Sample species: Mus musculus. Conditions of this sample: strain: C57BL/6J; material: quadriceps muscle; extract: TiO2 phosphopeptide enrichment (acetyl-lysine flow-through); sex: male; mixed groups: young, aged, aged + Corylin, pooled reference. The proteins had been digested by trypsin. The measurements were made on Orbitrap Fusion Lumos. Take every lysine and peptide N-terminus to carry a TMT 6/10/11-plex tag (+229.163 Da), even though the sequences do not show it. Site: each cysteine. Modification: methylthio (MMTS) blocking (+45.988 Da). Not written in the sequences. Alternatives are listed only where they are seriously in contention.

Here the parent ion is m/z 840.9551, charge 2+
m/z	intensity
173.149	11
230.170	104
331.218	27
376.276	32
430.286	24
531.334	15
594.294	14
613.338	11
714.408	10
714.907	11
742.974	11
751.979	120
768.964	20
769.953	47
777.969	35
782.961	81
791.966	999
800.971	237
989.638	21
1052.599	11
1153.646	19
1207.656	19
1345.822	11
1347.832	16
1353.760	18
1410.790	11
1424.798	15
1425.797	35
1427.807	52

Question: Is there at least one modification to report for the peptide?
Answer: Yes, report phosphorylation on S7.

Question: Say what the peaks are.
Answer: 376.276 is y1 +K; 331.218 is b1 +T; 430.286 is b2 +V; 531.334 is b3 +T; 989.638 is b5 +TK; 594.294 is y3-H3PO4; 1052.599 is y5-H3PO4; 1153.646 is y6-H3PO4; 1207.656 is b7-H3PO4; 791.966 is p-H3PO4^2; 230.170 is intact tag

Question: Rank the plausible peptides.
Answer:
1. TVTTKCS[Phospho]K | 98%